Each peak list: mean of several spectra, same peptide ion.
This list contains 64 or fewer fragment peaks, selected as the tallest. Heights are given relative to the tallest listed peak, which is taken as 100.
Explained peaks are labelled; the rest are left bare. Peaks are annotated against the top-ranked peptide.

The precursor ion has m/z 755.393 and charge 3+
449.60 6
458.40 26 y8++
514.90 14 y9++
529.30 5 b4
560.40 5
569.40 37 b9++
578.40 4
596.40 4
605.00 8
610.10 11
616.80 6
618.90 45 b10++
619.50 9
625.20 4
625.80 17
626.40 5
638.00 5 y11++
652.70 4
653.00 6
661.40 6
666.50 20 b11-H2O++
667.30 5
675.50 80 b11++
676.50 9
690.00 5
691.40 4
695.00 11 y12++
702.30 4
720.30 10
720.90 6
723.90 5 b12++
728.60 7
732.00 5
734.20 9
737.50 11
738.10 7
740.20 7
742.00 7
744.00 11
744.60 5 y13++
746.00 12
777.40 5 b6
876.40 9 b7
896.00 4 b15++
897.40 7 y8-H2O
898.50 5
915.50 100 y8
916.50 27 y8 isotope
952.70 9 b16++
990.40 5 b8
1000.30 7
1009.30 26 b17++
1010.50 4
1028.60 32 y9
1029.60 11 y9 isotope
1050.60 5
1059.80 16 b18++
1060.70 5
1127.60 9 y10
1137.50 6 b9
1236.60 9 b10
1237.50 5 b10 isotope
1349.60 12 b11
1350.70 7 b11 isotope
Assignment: HYEVTFVNM(+15.99)VLPNTELITK - high
Mods: oxidation on M9 | Monoisotopic mass: 2263.1559 Da | Explained intensity: 70% | Bond coverage: 12 of 18

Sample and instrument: This sample is of Schizosaccharomyces pombe origin. MS2 fragmentation method: CID. Fragment tolerance: 0.5 m/z.